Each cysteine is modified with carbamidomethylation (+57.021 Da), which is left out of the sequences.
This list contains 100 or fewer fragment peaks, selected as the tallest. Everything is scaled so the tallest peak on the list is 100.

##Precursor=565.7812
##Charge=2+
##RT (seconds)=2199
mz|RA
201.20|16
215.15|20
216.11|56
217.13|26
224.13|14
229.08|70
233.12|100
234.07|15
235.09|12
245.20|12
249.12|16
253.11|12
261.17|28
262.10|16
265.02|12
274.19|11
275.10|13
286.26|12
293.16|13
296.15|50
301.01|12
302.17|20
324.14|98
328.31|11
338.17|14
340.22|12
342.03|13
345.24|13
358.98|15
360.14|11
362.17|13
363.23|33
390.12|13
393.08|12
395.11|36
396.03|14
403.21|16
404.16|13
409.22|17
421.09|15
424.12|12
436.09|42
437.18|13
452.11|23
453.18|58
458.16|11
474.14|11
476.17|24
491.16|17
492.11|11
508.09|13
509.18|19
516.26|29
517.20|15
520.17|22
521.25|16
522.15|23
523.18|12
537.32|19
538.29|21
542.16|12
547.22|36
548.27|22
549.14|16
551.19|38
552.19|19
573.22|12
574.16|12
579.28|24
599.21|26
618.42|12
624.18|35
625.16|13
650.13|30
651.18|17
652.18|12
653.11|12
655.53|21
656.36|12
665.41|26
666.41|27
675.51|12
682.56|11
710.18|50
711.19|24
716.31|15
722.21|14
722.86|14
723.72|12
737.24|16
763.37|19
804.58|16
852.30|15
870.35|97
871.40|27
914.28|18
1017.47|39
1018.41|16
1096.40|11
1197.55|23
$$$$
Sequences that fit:
1. IFCYALTDK, 99%
Modifications: only the fixed ones; Precursor mass error: +0.1 ppm; Share of listed intensity explained: 25%; Cleavages seen: 6 of 8; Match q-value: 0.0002; Protein match: Gluconokinase (gntK, P12011); Species: Bacillus subtilis; Precursor neutral mass: 1129.548 Da; Residues whose order the peaks leave open: T7-K9
Peaks accounted for:
ion	m/z
a2	233.12
b2	261.17
y3	363.23
a3	393.08
b3-H2O	403.21
b3	421.09
y7++	436.09
y4	476.17
y5	547.22
y6	710.18
y6 M+1	711.19
y7	870.35
y7 M+1	871.40
y8	1017.47
y8 M+1	1018.41

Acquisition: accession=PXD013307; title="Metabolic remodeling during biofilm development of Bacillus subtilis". Sample source (organism): Bacillus subtilis subsp. subtilis NCIB 3610 = ATCC 6051 = DSM 10. Conditions of this sample: strain: NCIB 3610; material: pellicle biofilm cells; time: 32 h. Cleaved with trypsin. Fragmentation was carried out by HCD. Expect fragment mass errors of up to 0.5 m/z.